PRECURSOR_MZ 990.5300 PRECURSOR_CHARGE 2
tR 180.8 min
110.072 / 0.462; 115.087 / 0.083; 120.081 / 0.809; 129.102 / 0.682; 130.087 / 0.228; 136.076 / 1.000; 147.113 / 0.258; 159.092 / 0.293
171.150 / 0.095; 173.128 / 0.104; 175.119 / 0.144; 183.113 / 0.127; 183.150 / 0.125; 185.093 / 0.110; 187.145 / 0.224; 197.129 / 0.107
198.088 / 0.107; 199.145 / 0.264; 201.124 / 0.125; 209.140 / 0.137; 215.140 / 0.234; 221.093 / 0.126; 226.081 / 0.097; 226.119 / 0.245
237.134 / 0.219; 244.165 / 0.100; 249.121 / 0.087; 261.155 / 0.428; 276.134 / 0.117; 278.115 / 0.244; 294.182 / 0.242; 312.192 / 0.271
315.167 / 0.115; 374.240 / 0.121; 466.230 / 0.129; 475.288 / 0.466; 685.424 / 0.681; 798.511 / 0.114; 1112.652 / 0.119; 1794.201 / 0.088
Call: YGGTFQN[Deamidated]VSVQLPITLNK (confidence 45%); else YGGTFQ[Deamidated]NVSVQLPITLNK (confidence 35%); else YGGTFQNVSVQLPITLNK at M+1 (confidence 15%)
Protein match: AP-2 complex subunit alpha-2 (AP2A2, O94973)
Residues: 808-825
Organism: Homo sapiens
Matched peaks under the best match:
120.08,immonium F
129.10,y1-H2O
130.09,y1-NH3
136.08,immonium Y
147.11,y1
187.15,int. IT-CO
197.13,int. IT-H2O
215.14,int. IT
221.09,b2
249.12,int. TF
261.16,y2
276.13,int. FQ
278.12,b3
294.18,int. PIT-H2O
312.19,int. PIT
315.17,int. SVQ
374.24,y3
475.29,y4
685.42,y6
798.51,y7
1112.65,y10

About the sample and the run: Derived from Homo sapiens. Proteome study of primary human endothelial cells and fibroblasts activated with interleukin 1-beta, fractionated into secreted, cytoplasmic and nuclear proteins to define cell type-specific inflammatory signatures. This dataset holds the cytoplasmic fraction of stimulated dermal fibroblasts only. Conditions of this sample: material: primary fibroblasts; treatment: interleukin 1-beta; extract: cytoplasmic fraction; method: Q Exactive, data-dependent, label-free. The digestion used trypsin. Acquired with HCD fragmentation.